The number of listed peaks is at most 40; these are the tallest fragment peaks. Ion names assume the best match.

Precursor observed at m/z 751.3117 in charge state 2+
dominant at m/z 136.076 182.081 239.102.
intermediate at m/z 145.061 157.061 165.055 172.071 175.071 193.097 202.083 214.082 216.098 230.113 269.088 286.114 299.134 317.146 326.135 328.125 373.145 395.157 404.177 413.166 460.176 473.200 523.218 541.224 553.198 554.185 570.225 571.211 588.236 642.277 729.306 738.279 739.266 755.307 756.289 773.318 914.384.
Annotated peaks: 136.076 (Y immonium); 145.061 (int. SG); 157.061 (int. SS-H2O); 172.071 (b2); 175.071 (int. SS); 182.081 (y1); 202.083 (int. NS); 216.098 (int. SQ); 230.113 (int. TQ); 239.102 (y2); 269.088 (b3-NH3); 286.114 (b3); 299.134 (int. QST-H2O); 317.146 (int. QST); 326.135 (y3); 373.145 (b4); 395.157 (y4-H2O); 404.177 (int. STQS); 413.166 (y4); 460.176 (b5); 523.218 (y5-H2O); 541.224 (y5); 570.225 (b6-H2O); 571.211 (b6-NH3); 588.236 (b6); 642.277 (y6); 729.306 (y7); 755.307 (b8-H2O); 756.289 (b8-NH3); 773.318 (b8); 914.384 (y9)
Top hit: GNNSSQGQSTQSSGY
Confidence in the match: 99%
PTMs: none
Error: +0.8 ppm
Share of listed intensity explained: 82%
Backbone bonds with an ion: 12 of 14
Taxon: Homo sapiens
Measured neutral mass: 1500.609 Da
Order taken from the database: G1-N2, G7-Q8

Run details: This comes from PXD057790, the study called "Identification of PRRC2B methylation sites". Taxonomy: Homo sapiens. Anti-HA immunoprecipitation from HEK 293T cells; S-trap digestion with chymotrypsin, reduction and alkylation, Oasis HLB cleanup; nanoAcquity nanoLC on Q Exactive Plus, DDA Top10; Proteome Discoverer search for arginine methylation. The sample: strain: HEK 293T; extract: chymotrypsin digest. Digestion: chymotrypsin. Acquired with HCD fragmentation.